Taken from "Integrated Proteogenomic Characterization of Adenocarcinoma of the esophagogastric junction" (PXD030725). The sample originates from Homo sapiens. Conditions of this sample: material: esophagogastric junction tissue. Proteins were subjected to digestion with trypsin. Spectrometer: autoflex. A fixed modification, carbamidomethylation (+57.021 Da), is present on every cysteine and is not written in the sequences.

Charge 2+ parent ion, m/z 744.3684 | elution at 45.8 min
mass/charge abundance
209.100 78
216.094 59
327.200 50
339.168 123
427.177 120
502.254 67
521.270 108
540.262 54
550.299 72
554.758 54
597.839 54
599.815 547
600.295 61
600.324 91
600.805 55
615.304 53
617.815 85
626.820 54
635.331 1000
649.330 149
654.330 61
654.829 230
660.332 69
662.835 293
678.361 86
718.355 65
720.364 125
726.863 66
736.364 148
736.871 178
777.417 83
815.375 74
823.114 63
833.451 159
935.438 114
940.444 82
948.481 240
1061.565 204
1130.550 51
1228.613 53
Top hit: W[+31.9898]AHLDIAGVMTNK
ID confidence: fairly confident
Formula: C65H102N18O20S; Calculated mass: 1486.7238 Da; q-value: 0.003; Organism: Homo sapiens; Precursor neutral mass: 1486.722 Da; Order not shown by the fragments: G8-K13
Fragment assignments: [(427.177, "b3"), (540.262, "b4"), (554.758, "b10-H2O++"), (599.815, "y11++"), (626.820, "y12-NH3++"), (635.331, "y12++"), (649.330, "y6"), (720.364, "y7"), (833.451, "y8"), (948.481, "y9"), (1061.565, "y10")]